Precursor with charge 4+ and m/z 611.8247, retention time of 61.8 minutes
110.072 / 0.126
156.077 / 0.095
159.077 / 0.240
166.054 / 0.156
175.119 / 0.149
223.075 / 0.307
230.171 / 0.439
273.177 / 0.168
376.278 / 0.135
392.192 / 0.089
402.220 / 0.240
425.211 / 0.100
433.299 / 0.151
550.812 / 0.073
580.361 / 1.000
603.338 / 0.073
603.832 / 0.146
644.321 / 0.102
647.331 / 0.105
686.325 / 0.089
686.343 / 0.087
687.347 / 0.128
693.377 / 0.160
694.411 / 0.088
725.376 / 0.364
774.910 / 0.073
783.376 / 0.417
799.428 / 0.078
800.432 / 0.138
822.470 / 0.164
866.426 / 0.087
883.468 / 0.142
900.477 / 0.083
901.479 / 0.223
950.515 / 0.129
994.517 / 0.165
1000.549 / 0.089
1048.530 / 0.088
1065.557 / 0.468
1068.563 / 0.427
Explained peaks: imm. H (110.072) | y1 (175.119) | intact tag (230.171) | y7 2+ (392.192) | b7 2+ (647.331) | y6 (686.325) | b9 2+ (725.376) | b10 2+ (774.910) | y7 (783.376)
Match: [+229.1629]-DK[+229.1629]ANM[+31.9898]NEVGVIPGETSHR (prob. 35%)
Measured neutral mass: 2443.270 Da

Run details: Biological source: Desulfitobacterium hafniense DCB-2. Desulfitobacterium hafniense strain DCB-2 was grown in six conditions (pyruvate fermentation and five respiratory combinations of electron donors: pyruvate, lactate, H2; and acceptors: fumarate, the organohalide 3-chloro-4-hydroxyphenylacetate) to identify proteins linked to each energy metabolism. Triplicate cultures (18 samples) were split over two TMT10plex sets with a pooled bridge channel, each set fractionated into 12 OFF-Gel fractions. Sample conditions: strain: DCB-2; material: cells; extract: OFF-Gel peptide fraction; fraction: 05. enzyme=trypsin. The peptide ions were fragmented by HCD; the mass spectrometer was Orbitrap Fusion Lumos.